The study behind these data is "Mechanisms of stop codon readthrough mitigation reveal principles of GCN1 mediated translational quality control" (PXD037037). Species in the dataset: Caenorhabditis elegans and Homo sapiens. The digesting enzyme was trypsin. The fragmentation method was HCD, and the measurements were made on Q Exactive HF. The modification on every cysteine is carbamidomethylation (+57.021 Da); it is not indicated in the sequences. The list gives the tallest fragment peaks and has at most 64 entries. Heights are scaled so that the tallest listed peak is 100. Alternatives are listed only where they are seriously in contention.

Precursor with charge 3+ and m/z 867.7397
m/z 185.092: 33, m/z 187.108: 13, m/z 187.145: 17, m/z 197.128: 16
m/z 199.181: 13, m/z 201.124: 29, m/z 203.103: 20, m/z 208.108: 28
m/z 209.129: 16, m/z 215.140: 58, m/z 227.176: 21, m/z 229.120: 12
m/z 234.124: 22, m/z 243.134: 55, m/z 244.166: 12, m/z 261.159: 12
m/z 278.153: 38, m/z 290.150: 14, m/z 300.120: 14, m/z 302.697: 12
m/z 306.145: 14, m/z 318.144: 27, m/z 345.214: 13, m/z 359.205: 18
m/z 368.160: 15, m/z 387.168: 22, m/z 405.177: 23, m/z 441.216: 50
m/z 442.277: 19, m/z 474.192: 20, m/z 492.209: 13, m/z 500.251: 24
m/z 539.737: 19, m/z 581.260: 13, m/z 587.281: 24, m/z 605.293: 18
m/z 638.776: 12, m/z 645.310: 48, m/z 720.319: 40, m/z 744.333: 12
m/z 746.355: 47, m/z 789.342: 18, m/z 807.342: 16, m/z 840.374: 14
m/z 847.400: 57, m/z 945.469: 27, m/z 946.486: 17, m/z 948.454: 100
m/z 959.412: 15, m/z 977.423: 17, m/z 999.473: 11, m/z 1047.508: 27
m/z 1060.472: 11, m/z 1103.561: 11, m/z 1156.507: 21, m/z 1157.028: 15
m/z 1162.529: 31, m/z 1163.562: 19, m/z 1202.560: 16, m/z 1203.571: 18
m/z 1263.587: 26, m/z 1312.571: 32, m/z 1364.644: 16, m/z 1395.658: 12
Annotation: 948.454 = y8 | 215.140 = a2 | 847.400 = y7 | 243.134 = b2 | 441.216 = y3 | 645.310 = y5 | 746.355 = y6 | 278.153 = y2 | 1162.529 = y10 | 1047.508 = y9 | 318.144 = internal PGY | 1263.587 = y11 | 405.177 = internal PGYS | 605.293 = internal PGYSSI | 1364.644 = y12 | 368.160 = internal GFY | 306.145 = internal TGF | 492.209 = internal PGYSS
Proposed sequence: IEPGYSSIDSSTTTDVTTTGFYMK - 0.90
Elemental formula: C113H173N25O43S
Monoisotopic mass: 2600.1840 Da
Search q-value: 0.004
Precursor neutral mass: 2600.197 Da
Residues whose order the peaks leave open: I1-E2, P3-T12, G20-F21, M23-K24